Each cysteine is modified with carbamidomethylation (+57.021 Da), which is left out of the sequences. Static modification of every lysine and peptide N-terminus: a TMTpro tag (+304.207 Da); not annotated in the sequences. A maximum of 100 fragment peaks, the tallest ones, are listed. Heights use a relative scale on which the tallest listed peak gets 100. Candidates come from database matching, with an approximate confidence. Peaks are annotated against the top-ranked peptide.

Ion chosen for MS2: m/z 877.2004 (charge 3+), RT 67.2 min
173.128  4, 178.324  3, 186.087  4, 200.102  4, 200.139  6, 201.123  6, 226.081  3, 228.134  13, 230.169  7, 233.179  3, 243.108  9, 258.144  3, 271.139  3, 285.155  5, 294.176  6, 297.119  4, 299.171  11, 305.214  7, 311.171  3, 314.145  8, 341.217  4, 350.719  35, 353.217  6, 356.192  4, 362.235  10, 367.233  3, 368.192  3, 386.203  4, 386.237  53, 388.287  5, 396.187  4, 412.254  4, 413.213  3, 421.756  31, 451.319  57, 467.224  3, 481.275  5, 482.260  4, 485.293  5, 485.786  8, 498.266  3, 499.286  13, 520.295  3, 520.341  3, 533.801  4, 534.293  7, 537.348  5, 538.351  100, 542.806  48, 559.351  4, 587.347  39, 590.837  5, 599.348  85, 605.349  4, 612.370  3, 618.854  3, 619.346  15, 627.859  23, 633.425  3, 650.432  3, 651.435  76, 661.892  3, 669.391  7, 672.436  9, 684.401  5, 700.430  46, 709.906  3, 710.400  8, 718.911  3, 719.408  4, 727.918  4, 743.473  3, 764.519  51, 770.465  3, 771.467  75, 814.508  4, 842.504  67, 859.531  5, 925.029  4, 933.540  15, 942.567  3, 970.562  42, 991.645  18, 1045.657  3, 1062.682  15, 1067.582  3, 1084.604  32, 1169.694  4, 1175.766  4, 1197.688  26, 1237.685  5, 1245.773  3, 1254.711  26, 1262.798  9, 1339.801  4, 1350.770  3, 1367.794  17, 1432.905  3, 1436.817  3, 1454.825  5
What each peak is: 538.351 y2, 651.435 y3, 771.467 b5, 842.504 b6, 451.319 y1, 764.519 y4, 700.430 b4, 970.562 b7, 587.347 b3, 1084.604 b8, 1197.688 b9, 1254.711 b10, 991.645 y6, 1367.794 b11, 1062.682 y7, 228.134 internal NL, 299.171 internal LAN, 362.235 b1, 672.436 a4, 243.108 internal QN, 1262.798 y9, 314.145 internal AQN, 305.214 whole tag, 201.123 internal IS, 200.139 internal NL-CO, 1237.685 b10-NH3, 1454.825 b12, 285.155 internal NLG, 481.275 internal PQLAA, 341.217 internal NLL, 386.203 internal SLAN, 412.254 internal LANL, 200.102 internal AQ, 356.192 internal QNL, 186.087 internal AN, 559.351 a3, 1169.694 a9, 173.128 internal IS-CO, 1339.801 a11, 1175.766 y8, 814.508 a6, 413.213 internal QNLG, 633.425 y3-H2O, 743.473 a5, 942.567 a7, 1432.905 y11, 258.144 internal GIS, 1436.817 b12-H2O, 1045.657 y7-NH3, 1067.582 b8-NH3, 1245.773 y9-NH3, 271.139 internal AAQ, 1350.770 b11-NH3, 520.341 y2-H2O
Likeliest peptide: GPQLAAQNLGISLANLLLSK, 0.99
Modifications: only the fixed ones
Calculated mass: 2628.5824 Da
Precursor mass error: -1.1 ppm
Intensity explained: 65%
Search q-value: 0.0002
Protein match: Porphobilinogen deaminase (HMBS, P08397)
Protein's organism: Homo sapiens
Order not fixed by the main ion series: P2-Q3, N15-L16

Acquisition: The sample was sourced from Homo sapiens. Conditions of this sample: strain: SK-N-BE(2)C; material: cells; medium: DMEM with 10% fetal bovine serum; mixed conditions: Regorafenib vs DMSO vehicle, DHODH shRNA knockdown vs LacZ control; fraction: fraction 7. The sample was digested using trypsin. Mass spectrometer Orbitrap Fusion Lumos, fragmentation HCD.